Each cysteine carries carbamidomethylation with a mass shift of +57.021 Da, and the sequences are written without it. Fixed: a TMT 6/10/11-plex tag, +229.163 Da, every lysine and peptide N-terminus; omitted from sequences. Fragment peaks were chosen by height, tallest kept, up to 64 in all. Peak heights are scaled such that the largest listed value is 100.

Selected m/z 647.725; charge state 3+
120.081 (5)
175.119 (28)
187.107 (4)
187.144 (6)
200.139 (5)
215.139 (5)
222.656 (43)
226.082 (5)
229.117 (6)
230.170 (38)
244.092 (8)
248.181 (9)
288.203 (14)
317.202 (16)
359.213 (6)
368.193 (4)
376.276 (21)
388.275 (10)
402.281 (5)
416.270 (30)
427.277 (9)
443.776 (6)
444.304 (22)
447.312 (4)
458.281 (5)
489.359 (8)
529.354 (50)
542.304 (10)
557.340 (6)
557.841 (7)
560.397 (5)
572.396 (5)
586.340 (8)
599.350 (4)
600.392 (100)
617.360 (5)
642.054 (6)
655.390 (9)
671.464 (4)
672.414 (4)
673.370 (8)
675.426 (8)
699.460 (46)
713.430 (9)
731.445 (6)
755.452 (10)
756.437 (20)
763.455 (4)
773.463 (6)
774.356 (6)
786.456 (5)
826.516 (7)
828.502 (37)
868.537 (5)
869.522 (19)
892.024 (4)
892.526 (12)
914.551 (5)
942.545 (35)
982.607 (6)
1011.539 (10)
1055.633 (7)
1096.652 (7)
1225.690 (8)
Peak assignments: 175.119 [y1], 288.203 [y2], 444.304 [y3], 222.656 [y3++], 672.414 [y5], 773.463 [y6], 443.776 [y7++], 557.340 [y9++], 763.455 [y13++], 317.202 [b1], 416.270 [b2], 529.354 [b3], 600.392 [b4], 699.460 [b5], 828.502 [b6], 942.545 [b7], 1055.633 [b8], 427.277 [y3-NH3], 542.304 [y4-NH3], 655.390 [y5-NH3], 755.452 [y6-H2O], 756.437 [y6-NH3], 868.537 [y7-H2O], 869.522 [y7-NH3], 982.607 [y8-NH3], 1096.652 [y9-NH3], 1225.690 [y10-NH3], 388.275 [a2], 572.396 [a4], 671.464 [a5], 914.551 [a7], 642.054 [precursor-NH3+++], 187.144 [internal LT-CO], 215.139 [internal LT], 226.082 [internal EN-H2O], 229.117 [internal VE], 244.092 [internal EN], 230.170 [tag ion], 557.841 [y9++ iso1]
Candidates, best first: {"SVLAVENLLTLDRLR": "confident"}
Elemental formula: C83[13C]4H154N23[15N]O25
Monoisotopic mass: 1940.1622 Da
Share of listed intensity explained: 79%
Bonds covered: 13 of 14
Precursor neutral mass: 1940.153 Da
Order taken from the database: L11-D12

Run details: The biological source of the sample is Homo sapiens. Recorded for this sample: material: lung tissue; clinical group: never-smoker lung adenocarcinoma without EGFR or ALK alteration; extract: tryptic peptides, high-pH reversed-phase fraction, global proteome; fraction: 21. Cleavage enzyme: trypsin. MS2 spectra: HCD, acquired on Q Exactive.